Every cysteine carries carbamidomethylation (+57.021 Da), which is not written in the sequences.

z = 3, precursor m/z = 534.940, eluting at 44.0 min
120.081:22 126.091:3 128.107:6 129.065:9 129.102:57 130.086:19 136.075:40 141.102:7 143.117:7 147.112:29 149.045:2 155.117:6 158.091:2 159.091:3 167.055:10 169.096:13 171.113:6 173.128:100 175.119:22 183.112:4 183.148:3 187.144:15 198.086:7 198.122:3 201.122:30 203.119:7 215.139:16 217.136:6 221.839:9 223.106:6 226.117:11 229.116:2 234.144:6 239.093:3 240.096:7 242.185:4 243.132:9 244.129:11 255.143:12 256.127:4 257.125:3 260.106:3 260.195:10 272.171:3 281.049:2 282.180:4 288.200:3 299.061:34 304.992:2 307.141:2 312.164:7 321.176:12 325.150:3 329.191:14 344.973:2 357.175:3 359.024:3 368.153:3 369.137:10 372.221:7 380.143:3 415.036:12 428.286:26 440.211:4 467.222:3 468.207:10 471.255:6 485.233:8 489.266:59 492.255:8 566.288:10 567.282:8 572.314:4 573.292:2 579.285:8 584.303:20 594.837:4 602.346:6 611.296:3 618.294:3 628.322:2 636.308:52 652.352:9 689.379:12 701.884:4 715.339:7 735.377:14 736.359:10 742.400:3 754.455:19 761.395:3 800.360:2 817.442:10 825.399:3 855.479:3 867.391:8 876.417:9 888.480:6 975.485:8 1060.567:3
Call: QQEVVMAGASLPASSK, secure
Monoisotopic mass: 1601.8083 Da | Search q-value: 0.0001 | Taxon: Mus musculus | Observed mass: 1601.798 Da | Order taken from the database: E3-V4, G8-A9, P12-A13
Peak identities: 489.27 [y5]; 129.10 [y1-H2O]; 147.11 [y1]; 584.30 [b5]; 130.09 [y1-NH3]; 321.18 [y3]; 689.38 [y7]; 468.21 [b4-NH3]; 566.29 [b5-H2O]; 369.14 [b3-NH3]; 817.44 [y9]; 567.28 [b5-NH3]; 492.26 [y15^3]; 485.23 [b4]; 715.34 [b6]; 240.10 [b2-NH3]; 234.14 [y2]; 471.26 [y5-H2O]; 888.48 [y10]; 602.35 [y6]; 256.13 [int. PAS]; 282.18 [int. LPA]; 825.40 [b8-H2O]; 467.22 [b4-H2O]; 260.11 [int. MAG]; 368.15 [b3-H2O]; 357.18 [int. QEV]; 257.13 [b2]; 742.40 [y8-H2O]

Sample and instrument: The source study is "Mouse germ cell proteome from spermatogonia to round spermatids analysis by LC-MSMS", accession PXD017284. This sample is of Mus musculus origin. Recorded for this sample: material: male germ cells; fraction: fraction 2. For digestion, trypsin was used. Spectra were recorded on Q Exactive HF using HCD fragmentation.